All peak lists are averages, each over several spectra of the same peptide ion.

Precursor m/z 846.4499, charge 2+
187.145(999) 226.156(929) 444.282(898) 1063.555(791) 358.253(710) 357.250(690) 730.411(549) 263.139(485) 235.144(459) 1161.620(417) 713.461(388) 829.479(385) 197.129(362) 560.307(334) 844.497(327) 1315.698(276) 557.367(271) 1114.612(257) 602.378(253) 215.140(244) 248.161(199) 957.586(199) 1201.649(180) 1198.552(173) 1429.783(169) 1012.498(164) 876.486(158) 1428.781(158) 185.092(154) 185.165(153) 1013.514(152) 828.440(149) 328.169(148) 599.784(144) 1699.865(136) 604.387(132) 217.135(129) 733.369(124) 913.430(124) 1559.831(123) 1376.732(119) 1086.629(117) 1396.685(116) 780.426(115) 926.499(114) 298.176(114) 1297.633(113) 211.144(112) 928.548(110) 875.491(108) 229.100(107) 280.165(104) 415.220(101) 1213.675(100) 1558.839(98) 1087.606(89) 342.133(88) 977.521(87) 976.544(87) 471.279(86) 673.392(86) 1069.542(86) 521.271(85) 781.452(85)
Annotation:
  444.282 y_4
  263.139 b_2
  235.144 a_2
  713.461 y_7
  844.497 y_8
  557.367 y_5
  248.161 y_2
  957.586 y_9
  1201.649 y_11
  1429.783 y_13
  1086.629 y_10
  298.176 int. PVT
  280.165 int. PVT-H2O
Matches:
* VYLN[+0.9840]DELMGVLPVTK - very high
Chemical formula: C77H126N16O24S
Calculated monoisotopic mass: 1690.8852 Da
Order not fixed by the main ion series: V1-Y2, L3-N4, G9-V10, P12-V13, T14-K15

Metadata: Species: Escherichia coli. For these spectra the fragmentation method was HCD.